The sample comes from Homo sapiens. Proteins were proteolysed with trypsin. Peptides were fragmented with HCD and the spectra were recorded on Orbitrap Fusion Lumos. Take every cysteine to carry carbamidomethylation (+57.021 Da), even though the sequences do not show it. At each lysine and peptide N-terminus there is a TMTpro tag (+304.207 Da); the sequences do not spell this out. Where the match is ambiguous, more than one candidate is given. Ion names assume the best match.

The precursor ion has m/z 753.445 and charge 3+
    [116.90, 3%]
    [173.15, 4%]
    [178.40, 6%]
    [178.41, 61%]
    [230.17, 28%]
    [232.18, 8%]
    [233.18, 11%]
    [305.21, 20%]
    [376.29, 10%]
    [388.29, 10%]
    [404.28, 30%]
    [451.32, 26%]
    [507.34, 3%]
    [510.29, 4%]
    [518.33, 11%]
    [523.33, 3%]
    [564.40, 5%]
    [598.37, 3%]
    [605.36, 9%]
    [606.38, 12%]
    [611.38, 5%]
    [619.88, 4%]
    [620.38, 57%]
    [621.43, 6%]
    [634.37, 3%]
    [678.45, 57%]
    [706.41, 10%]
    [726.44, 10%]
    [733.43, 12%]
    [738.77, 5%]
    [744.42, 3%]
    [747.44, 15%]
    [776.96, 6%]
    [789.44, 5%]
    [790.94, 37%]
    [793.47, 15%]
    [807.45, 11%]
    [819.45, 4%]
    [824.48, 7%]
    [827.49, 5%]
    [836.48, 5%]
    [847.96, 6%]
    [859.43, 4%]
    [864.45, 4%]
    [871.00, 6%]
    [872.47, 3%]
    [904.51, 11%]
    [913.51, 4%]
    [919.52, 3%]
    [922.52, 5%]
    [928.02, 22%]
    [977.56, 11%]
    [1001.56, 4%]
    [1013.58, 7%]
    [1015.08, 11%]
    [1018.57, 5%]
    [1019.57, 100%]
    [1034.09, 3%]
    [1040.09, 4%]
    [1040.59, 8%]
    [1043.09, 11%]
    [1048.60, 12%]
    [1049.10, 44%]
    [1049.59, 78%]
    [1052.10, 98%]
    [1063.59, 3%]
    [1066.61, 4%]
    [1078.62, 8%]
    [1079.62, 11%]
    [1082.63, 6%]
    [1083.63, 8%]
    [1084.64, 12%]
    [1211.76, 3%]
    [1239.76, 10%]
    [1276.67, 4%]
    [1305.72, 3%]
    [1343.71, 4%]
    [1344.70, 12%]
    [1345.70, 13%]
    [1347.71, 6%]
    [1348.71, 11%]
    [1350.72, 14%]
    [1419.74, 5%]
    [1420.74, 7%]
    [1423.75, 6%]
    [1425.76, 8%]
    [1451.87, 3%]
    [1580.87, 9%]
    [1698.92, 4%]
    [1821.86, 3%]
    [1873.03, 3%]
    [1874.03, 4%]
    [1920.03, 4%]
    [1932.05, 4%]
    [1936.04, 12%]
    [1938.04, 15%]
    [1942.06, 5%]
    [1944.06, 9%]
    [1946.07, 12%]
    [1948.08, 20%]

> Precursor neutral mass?
The m/z less the proton mass (1.00728), all multiplied by 3, is 2257.313 Da.

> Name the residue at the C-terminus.
It is lysine (K).

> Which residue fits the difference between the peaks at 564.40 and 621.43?
Here the gap is 57.03, a match for glycine (G) with its residue mass of 57.02.

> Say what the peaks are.
451.32 [y1 +K] | 564.40 [y2 +L] | 621.43 [y3 +G] | 678.45 [y4 +G] | 793.47 [y5 +D] | 922.52 [y6 +E] | 1019.57 [y7 +P] | 510.29 [y7^2] | 1451.87 [y8 +K] | 726.44 [y8^2] | 776.96 [y9^2 +T] | 827.49 [y10^2 +T] | 871.00 [y11^2 +S] | 928.02 [y12^2 +N] | 404.28 [b1 +V] | 518.33 [b2 +N] | 605.36 [b3 +S] | 706.41 [b4 +T] | 807.45 [b5 +T] | 1239.76 [b6 +K] | 620.38 [b6^2] | 733.43 [b8^2 +PE] | 1580.87 [b9 +D] | 790.94 [b9^2] | 819.45 [b10^2 +G] | 847.96 [b11^2 +G] | 904.51 [b12^2 +L] | 1001.56 [y7-18] | 919.52 [y12-17^2] | 789.44 [b5-18] | 611.38 [b6-18^2] | 376.29 [a1] | 1211.76 [a6] | 747.44 [prec-18^3] | 305.21 [whole tag]

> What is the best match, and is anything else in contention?
VNSTTKPEDGGLK (high, 99%)